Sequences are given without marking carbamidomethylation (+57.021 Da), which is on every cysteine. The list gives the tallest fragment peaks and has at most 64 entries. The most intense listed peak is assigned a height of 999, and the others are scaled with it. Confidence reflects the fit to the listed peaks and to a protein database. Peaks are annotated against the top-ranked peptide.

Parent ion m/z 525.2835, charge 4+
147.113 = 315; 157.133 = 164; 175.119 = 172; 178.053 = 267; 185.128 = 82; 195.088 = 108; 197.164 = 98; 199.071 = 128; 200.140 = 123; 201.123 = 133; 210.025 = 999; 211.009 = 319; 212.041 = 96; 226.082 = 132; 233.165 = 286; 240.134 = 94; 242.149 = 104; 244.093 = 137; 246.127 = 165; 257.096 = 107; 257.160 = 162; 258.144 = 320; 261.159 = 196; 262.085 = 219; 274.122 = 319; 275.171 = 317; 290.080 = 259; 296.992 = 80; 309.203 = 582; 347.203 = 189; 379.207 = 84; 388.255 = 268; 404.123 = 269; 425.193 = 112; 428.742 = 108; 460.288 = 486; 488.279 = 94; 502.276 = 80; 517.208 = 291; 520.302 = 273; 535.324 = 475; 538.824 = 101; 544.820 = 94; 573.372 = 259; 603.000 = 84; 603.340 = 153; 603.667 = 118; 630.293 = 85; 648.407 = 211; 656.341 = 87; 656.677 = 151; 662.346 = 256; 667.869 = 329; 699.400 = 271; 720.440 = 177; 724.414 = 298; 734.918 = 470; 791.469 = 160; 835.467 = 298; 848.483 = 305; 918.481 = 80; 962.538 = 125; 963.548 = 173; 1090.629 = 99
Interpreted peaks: 147.113 is y1+, 242.149 is int IAG, 246.127 is a2+, 257.160 is y2-H2O+, 258.144 is y2-NH3+, 274.122 is b2+, 275.171 is y2+, 379.207 is int IAGH, 388.255 is y3+, 404.123 is int CEN, 517.208 is b4+, 535.324 is y4+, 630.293 is b5+, 648.407 is y5+, 662.346 is y17+++, 699.400 is y12++, 734.918 is y13++, 848.483 is y15++, 962.538 is y8+, 1090.629 is y9+
Candidates:
#1 LCENIAGHLKDAQIFIQK: low
#2 LCENIAGHLKDAQLFIQK: low
The I/L forms fit the peaks equally well.
Likely also present: KIEEIKDFLLTAR (3+, m/z 525.98): 175.119 is y1+, 347.203 is y3+, 460.288 is y4+, 573.372 is y5+, 720.440 is y6+, 835.467 is y7+

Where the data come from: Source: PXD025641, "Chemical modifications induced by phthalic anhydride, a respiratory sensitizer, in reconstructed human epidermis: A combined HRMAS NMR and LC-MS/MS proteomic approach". The sample comes from Homo sapiens. Recorded for this sample: material: reconstructed human epidermis. The proteins were cleaved with trypsin. Data were collected on Q Exactive HF.